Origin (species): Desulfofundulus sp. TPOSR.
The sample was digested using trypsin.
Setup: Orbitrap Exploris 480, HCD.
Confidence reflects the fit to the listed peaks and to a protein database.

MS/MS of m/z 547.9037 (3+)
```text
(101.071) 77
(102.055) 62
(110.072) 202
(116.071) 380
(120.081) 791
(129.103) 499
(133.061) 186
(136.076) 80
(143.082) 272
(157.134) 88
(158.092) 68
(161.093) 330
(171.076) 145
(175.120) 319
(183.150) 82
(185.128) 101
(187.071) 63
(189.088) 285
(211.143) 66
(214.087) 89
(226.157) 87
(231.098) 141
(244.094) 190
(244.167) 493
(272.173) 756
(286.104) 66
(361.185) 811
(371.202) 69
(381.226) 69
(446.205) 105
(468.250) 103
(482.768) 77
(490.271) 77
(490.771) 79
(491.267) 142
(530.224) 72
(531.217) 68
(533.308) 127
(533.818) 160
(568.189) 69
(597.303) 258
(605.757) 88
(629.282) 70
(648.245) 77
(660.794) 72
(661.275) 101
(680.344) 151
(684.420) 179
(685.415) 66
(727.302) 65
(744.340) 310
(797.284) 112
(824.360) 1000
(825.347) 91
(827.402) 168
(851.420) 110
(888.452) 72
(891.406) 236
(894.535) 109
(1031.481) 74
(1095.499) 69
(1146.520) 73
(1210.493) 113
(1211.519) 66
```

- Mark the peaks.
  {"244.167": "y2 +PK", "381.226": "y3 +H", "468.250": "y4 +S", "597.303": "y5 +E", "744.340": "y6 +M(+15.99)", "891.406": "y7 +F", "446.205": "y7++", "1095.499": "y9 +GF", "605.757": "y10++ +D", "727.302": "y12++ +DQ", "189.088": "b2 +ST", "129.103": "y1-H2O", "226.157": "y2-H2O", "680.344": "y6-CH4SO", "827.402": "y7-CH4SO", "1146.520": "y10-CH4SO", "660.794": "y11-H2O++", "661.275": "y11-NH3++", "171.076": "b2-H2O", "286.104": "b3-H2O", "161.093": "a2", "101.071": "imm(Q)", "102.055": "imm(E)", "110.072": "imm(H)", "120.081": "imm(F)"}

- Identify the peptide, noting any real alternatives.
  1. STDQDGFFM(+15.99)ESHPK	99%

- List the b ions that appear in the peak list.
  b2.